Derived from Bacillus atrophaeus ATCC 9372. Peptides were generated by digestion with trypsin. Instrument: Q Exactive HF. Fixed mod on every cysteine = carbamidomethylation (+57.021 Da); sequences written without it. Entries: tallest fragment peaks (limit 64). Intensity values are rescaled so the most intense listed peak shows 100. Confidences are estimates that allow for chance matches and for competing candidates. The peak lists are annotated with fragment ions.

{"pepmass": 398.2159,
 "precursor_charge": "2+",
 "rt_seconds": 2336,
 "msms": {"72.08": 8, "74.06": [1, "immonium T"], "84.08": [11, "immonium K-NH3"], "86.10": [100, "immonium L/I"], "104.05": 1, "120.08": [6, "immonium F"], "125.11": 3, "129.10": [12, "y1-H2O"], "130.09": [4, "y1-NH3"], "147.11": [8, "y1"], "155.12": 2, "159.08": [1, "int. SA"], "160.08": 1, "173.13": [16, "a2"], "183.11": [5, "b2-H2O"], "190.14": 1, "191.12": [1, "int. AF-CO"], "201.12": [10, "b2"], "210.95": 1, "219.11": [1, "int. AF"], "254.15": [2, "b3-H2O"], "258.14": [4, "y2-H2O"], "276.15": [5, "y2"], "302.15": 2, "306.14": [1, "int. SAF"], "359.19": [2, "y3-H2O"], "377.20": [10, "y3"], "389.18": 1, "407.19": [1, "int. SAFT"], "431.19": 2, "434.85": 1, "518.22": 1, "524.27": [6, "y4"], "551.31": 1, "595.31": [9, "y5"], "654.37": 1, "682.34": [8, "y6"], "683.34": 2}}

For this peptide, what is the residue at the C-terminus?
K = lysine.

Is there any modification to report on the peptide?
Modifications to report: none.

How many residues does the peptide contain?
7 residues long.

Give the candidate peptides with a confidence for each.
LSAFTEK
ID confidence: 99%

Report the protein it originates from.
Oligoendopeptidase F (BATR1942_14395, A0ABN3ZHZ2), residues 330 to 336.

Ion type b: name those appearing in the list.
b2.

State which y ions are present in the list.
y1, y2, y3, y4, y5 and y6.

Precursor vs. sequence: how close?
Referenced to the computed m/z of 398.2160, the error is -0.2 ppm.